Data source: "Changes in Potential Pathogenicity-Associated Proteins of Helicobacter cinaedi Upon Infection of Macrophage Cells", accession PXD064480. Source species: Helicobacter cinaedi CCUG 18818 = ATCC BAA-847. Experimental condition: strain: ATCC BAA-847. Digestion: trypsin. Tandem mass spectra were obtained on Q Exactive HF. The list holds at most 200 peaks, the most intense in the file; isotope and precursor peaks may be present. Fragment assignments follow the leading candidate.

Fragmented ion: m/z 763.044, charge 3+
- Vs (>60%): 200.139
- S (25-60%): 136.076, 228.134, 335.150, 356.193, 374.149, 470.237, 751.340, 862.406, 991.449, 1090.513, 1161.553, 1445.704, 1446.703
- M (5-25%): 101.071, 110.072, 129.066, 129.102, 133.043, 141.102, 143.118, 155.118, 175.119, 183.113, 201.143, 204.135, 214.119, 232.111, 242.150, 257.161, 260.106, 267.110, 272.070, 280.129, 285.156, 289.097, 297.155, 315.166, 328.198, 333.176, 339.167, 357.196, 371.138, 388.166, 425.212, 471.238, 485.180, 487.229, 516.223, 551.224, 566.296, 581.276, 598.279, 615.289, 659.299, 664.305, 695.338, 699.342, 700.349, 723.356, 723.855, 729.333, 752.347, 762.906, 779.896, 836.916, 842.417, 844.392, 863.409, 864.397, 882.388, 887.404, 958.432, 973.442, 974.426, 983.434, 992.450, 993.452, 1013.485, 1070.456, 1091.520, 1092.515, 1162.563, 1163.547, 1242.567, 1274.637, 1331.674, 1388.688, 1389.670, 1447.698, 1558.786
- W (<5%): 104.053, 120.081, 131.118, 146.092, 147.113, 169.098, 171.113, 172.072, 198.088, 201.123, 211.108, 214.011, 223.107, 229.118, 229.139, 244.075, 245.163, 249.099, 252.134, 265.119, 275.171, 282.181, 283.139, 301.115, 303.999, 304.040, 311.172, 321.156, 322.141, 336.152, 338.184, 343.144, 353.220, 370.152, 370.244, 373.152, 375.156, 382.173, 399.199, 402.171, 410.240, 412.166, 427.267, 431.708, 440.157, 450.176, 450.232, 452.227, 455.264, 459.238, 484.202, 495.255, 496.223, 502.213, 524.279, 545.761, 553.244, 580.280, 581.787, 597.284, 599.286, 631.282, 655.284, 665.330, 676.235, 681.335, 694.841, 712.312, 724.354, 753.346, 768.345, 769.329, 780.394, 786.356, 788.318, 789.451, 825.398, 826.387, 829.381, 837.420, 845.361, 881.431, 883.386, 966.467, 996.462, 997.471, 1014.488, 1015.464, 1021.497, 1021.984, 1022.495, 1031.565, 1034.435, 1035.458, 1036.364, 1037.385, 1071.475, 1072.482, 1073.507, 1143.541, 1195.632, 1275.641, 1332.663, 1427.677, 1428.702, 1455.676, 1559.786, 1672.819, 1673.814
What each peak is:
ion	m/z
imm(Q)	101.071
imm(H)	110.072
y1-H2O	129.102
imm(C(cam))	133.043
imm(Y)	136.076
IG-CO internal	143.118
y1	147.113
IG internal	171.113
GGG internal	172.072
a2	200.139
VE-CO internal	201.123
a2+i	201.143
y2	204.135
b2-NH3	211.108
VN internal	214.119
b2	228.134
VE internal	229.118
b2+i	229.139
C[Carbamidomethyl]V-CO internal	232.111
LQ internal	242.150
HE-H2O internal	249.099
C[Carbamidomethyl]V internal	260.106
YT internal	265.119
HE internal	267.110
NIG internal	285.156
QC[Carbamidomethyl] internal	289.097
y3-H2O	315.166
a3	328.198
y3	333.176
b3-H2O	338.184
b3-NH3	339.167
b3	356.193
b3+i	357.196
C[Carbamidomethyl]VN internal	374.149
C[Carbamidomethyl]VN internal+i	375.156
QC[Carbamidomethyl]V internal	388.166
y7(2+)	431.708
y4-H2O	452.227
y4	470.237
y4+i	471.238
y8-H2O(2+)	487.229
y8(2+)	496.223
b4	516.223
y9(2+)	545.761
y5-H2O	580.280
y10(2+)	581.276
b5-H2O	597.284
b5	615.289
y6-H2O	681.335
y13(2+)	694.841
y13(2+)+i	695.338
y6	699.342
y6+i	700.349
b6-NH3	712.312
y14(2+)	723.356
y14(2+)+i	723.855
y14(2+)+2i	724.354
b6	729.333
y15(2+)	779.896
y15(2+)+i	780.394
b7-NH3	825.398
y16(2+)	836.916
y16(2+)+i	837.420
b7	842.417
y7-H2O	844.392
y7	862.406
y7+i	863.409
b8-H2O	881.431
y18(2+)	966.467
y8-H2O	973.442
y8-NH3	974.426
y8	991.449
y8+i	992.450
y8+2i	993.452
b10-NH3	996.462
b10-NH3+i	997.471
b10	1013.485
b10+i	1014.488
y19-H2O(2+)	1021.497
y19-NH3(2+)	1021.984
y9	1090.513
y9+i	1091.520
y9+2i	1092.515
y10-H2O	1143.541
y10	1161.553
y10+i	1162.563
y11	1274.637
y11+i	1275.641
y12	1331.674
y13	1388.688
y14-H2O	1427.677
y14	1445.704
y14+i	1446.703
y14+2i	1447.698
y15	1558.786
y15+i	1559.786
y16	1672.819
y16+i	1673.814
Call: NLQC[Carbamidomethyl]VNIGGGLAVEYTQHEGK
Match confidence: 99%
PTMs: carbamidomethylation on C4
Formula: C97H155N29O33S
Monoisotopic mass: 2286.1063 Da
Bonds covered: 18 of 20
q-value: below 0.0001
Protein: Arginine decarboxylase (speA, A0AAI8QI58)
Location: 265-285
Taxon: Helicobacter cinaedi